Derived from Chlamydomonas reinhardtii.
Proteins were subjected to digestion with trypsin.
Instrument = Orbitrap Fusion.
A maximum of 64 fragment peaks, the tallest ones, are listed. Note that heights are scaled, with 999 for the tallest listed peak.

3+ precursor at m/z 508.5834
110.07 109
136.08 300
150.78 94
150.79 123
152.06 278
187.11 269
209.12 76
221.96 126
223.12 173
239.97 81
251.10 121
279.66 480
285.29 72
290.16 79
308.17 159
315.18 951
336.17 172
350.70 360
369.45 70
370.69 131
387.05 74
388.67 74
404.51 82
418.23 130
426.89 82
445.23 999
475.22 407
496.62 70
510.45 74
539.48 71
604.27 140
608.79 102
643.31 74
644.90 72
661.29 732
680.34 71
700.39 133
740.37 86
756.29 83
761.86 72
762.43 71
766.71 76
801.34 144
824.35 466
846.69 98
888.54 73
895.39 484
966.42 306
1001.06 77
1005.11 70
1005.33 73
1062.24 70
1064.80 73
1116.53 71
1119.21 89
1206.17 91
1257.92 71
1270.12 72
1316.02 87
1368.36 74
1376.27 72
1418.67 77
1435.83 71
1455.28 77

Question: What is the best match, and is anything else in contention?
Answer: HAVHIAAYGEGNER
Confidence: 0.99

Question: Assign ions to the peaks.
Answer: 475.22 y4, 604.27 y5, 661.29 y6, 824.35 y7, 895.39 y8, 966.42 y9, 608.79 y11^2, 308.17 b3, 445.23 b4, 223.12 b4^2, 279.66 b5^2, 315.18 b6^2, 700.39 b7, 350.70 b7^2, 290.16 b3-H2O, 110.07 immonium H, 136.08 immonium Y

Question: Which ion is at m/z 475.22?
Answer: It is y4 at m/z 475.22: the last 4 residues (GNER), charge 1+.

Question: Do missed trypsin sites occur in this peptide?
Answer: No, none.

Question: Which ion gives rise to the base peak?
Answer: m/z 445.23 is assigned as b4, that is, the first 4 residues (HAVH), charge 1+.

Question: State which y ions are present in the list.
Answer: y4, y5, y6, y7, y8, y9 and y11.